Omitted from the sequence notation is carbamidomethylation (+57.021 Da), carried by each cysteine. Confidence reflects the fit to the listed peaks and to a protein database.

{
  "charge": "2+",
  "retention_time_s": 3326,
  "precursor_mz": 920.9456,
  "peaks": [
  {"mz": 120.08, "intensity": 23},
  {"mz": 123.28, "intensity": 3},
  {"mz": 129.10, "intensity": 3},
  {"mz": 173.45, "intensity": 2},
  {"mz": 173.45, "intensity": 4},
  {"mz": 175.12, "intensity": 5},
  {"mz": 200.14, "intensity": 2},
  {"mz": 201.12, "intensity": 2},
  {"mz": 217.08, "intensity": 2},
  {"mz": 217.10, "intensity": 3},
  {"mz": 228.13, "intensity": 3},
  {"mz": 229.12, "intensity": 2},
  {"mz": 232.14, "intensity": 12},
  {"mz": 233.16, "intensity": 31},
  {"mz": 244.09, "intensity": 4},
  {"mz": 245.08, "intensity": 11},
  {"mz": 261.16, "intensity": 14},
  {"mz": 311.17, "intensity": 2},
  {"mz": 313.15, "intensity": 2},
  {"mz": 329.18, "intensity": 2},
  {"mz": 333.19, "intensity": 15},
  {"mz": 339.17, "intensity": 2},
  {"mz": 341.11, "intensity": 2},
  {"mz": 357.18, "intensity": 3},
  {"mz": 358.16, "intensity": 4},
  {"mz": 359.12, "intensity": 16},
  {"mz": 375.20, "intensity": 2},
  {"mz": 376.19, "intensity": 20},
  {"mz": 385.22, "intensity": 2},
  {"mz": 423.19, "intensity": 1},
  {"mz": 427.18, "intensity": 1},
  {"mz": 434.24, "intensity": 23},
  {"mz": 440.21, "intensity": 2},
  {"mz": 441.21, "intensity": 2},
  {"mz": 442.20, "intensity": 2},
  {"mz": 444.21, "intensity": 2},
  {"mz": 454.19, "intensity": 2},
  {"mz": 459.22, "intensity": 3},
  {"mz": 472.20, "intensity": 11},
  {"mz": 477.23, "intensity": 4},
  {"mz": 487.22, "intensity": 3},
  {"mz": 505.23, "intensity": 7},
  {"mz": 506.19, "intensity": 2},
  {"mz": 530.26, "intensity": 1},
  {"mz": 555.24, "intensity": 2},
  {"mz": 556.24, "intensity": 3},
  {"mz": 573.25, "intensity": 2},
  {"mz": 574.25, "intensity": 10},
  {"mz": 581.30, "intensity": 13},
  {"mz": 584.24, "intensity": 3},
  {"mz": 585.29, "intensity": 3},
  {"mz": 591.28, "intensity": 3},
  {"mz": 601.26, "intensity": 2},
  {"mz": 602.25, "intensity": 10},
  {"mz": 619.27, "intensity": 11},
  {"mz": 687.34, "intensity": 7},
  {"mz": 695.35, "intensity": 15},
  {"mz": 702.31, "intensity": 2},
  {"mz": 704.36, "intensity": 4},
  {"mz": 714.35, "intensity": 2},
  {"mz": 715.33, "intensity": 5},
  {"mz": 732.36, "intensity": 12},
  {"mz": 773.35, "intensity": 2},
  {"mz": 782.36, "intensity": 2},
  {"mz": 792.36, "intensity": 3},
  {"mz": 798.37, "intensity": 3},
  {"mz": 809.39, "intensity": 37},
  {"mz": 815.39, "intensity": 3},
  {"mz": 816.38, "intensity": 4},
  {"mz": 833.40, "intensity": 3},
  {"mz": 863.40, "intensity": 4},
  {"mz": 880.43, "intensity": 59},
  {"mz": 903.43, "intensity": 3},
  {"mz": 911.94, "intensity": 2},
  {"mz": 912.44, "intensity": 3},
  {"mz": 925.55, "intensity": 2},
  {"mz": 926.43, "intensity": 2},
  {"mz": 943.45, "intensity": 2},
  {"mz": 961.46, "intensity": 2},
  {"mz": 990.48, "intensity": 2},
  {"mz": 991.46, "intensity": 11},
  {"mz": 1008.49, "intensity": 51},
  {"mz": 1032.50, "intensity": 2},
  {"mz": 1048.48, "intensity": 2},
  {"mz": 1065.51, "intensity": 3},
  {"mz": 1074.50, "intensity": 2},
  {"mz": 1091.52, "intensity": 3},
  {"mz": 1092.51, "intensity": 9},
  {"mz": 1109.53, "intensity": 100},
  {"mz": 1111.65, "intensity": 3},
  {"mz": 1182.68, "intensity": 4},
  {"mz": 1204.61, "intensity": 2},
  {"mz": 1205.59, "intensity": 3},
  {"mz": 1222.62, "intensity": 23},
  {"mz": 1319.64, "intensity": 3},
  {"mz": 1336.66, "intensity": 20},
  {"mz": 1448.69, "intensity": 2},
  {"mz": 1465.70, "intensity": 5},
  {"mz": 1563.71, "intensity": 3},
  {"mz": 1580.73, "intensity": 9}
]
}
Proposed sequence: FLDENLTQANNFTTGR, probability 99%
Mods: none; Precursor error: +0.8 ppm; Bonds covered: 14 of 15; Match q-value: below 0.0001; Source protein: CTP synthase (pyrG, A0AA86E141); Protein positions: 82-97
Matched peaks: Imm-F = 120.08; y1 = 175.12; internal NL-CO = 200.14; internal LD-CO = 201.12; internal DE-CO = 217.08; internal NL = 228.13; internal LD = 229.12; y2 = 232.14; a2 = 233.16; internal EN = 244.09; internal DE = 245.08; b2 = 261.16; internal NLT-H2O = 311.17; internal NLT = 329.18; y3 = 333.19; internal ENL-H2O = 339.17; internal DEN-H2O = 341.11; internal ENL = 357.18; internal LDE = 358.16; internal DEN = 359.12; b3 = 376.19; y4 = 434.24; internal LDEN = 472.20; a4 = 477.23; b4-H2O = 487.22; b4 = 505.23; y5 = 581.30; a5 = 591.28; b5-H2O = 601.26; b5-NH3 = 602.25; b5 = 619.27; y6 = 695.35; a6 = 704.36; b6-H2O = 714.35; b6-NH3 = 715.33; b6 = 732.36; y14-NH3²⁺ = 782.36; y7-NH3 = 792.36; y7 = 809.39; b7-H2O = 815.39; b7-NH3 = 816.38; b7 = 833.40; y8-NH3 = 863.40; y8 = 880.43; p-H2O²⁺ = 911.94; p-NH3²⁺ = 912.44; b8-H2O = 943.45; b8 = 961.46; y9-H2O = 990.48; y9-NH3 = 991.46; y9 = 1008.49; b9 = 1032.50; y10-H2O = 1091.52; y10-NH3 = 1092.51; y10 = 1109.53; y11-H2O = 1204.61; y11-NH3 = 1205.59; y11 = 1222.62; y12-NH3 = 1319.64; y12 = 1336.66; y13-NH3 = 1448.69; y13 = 1465.70; y14-NH3 = 1563.71; y14 = 1580.73

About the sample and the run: Species in the dataset: Sulfurospirillum multivorans and Sulfurospirillum cavolei NBRC 109482. Experimental condition: material: cells; extract: crude extract, short SDS gel cleanup. Cleavage enzyme: trypsin. Tandem mass spectra were obtained on Orbitrap Fusion by means of HCD fragmentation.